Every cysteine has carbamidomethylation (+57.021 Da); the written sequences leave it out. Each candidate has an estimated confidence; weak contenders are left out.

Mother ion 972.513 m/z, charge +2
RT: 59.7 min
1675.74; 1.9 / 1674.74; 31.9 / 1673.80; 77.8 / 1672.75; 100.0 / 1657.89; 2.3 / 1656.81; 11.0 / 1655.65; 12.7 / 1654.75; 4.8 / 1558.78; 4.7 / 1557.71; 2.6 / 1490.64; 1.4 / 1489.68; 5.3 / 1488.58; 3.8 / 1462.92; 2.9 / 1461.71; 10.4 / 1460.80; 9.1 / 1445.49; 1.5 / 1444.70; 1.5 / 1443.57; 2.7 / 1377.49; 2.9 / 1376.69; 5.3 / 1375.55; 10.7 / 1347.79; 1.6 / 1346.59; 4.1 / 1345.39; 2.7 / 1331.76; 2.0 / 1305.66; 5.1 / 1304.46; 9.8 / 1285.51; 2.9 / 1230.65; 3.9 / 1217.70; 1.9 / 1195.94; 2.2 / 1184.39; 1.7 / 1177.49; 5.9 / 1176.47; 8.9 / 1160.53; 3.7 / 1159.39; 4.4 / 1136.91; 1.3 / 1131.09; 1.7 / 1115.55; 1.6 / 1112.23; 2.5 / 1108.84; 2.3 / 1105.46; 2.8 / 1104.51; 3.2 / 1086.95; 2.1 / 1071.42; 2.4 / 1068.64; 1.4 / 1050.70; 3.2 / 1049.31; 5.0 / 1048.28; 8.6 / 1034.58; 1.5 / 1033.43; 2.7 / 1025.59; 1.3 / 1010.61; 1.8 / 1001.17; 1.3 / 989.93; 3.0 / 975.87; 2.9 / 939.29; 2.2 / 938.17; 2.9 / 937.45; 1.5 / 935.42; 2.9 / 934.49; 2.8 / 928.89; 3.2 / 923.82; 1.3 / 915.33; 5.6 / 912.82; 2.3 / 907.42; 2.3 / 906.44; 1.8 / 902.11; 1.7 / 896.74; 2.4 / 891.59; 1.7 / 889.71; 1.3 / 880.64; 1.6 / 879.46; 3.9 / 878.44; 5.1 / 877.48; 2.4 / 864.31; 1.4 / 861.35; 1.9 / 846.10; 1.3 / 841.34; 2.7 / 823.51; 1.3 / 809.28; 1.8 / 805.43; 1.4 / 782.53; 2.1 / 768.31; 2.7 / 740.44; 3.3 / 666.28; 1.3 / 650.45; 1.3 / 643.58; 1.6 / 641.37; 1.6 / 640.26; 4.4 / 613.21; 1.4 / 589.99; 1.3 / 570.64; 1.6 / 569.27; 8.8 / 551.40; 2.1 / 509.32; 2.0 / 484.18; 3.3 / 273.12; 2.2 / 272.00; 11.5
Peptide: DIVKIAKQNGYTEPDPR, confident
Formula: C85H138N24O28; Calculated monoisotopic mass: 1943.0112 Da; Intensity explained: 65%; Backbone bonds with an ion: 10 of 16; Source protein: Homoserine dehydrogenase (hom6, O94671); Residues: 204-220; Organism: Schizosaccharomyces pombe; Precursor neutral mass: 1943.011 Da
Fragment annotation: 272.00 [y2], 484.18 [y4], 551.40 [b5-18], 569.27 [b5], 613.21 [y5], 640.26 [b6], 641.37 [b6 iso1], 740.44 [a7], 768.31 [b7], 878.44 [b8-18], 1048.28 [y9], 1049.31 [y9 iso1], 1159.39 [y10-17], 1160.53 [y10-17 iso1], 1176.47 [y10], 1177.49 [y10 iso1], 1230.65 [b11], 1304.46 [y11], 1375.55 [y12], 1376.69 [y12 iso1], 1443.57 [b13-17], 1444.70 [b13-17 iso1], 1460.80 [b13], 1461.71 [b13 iso1], 1488.58 [y13], 1557.71 [b14], 1654.75 [b15-18], 1655.65 [b15-17], 1656.81 [b15-17 iso1], 1672.75 [b15], 1673.80 [b15 iso1]

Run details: The analysed material came from Schizosaccharomyces pombe OY26. Conditions of this sample: strain: oy26; material: whole cell lysate; extract: in-gel digest with AspN. Digest: Asp-N. Peptides were fragmented with CID and the spectra were recorded on LTQ Orbitrap Elite. The fragment scans are low resolution (about ±0.5 m/z).